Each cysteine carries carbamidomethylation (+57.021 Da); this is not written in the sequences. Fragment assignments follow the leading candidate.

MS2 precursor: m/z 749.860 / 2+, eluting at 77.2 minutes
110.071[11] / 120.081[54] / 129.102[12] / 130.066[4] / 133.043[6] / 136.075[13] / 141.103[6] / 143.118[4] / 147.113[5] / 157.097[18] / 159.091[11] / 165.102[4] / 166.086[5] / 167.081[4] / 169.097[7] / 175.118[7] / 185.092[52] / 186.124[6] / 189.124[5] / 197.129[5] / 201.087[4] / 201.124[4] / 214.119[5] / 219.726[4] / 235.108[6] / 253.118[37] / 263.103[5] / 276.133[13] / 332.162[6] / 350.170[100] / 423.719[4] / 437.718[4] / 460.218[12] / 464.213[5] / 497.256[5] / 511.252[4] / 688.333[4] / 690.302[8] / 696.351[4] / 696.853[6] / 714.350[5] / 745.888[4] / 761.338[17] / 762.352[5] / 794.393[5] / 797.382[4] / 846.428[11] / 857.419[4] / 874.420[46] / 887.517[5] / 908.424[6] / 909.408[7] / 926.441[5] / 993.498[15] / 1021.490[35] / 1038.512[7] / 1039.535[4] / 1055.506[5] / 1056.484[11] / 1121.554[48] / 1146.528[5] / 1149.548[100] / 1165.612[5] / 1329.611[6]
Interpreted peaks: 166.086 -> y1 +F | 253.118 -> y2 +S | 350.170 -> y3 +P | 690.302 -> b5 | 761.338 -> b6 +A | 874.420 -> b7 +I | 437.718 -> b7^2+ | 1021.490 -> b8 +F | 511.252 -> b8^2+ | 1149.548 -> b9 +Q | 235.108 -> y2-18 | 332.162 -> y3-18 | 460.218 -> y4-18 | 846.428 -> a7 | 993.498 -> a8 | 1121.554 -> a9 | 157.097 -> int. PS-28 | 167.081 -> int. PS-18 | 185.092 -> int. PS | 201.087 -> int. EA | 276.133 -> int. FQ | 120.081 -> F immonium | 133.043 -> C(cam) immonium
Sequences that fit: {"FRCPEAIFQPSF": "50%", "FRCPEALFQPSF": "50%"}
Precursor neutral mass: 1497.705 Da

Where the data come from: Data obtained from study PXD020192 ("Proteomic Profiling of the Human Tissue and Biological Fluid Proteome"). Material from Homo sapiens was analysed. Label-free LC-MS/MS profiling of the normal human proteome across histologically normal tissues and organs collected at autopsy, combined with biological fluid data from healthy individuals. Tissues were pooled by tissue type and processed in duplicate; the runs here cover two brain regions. Sample details: material: frontal cortex; clinical group: normal. Digested with trypsin. Precursors were fragmented using HCD; instrument: Q Exactive HF.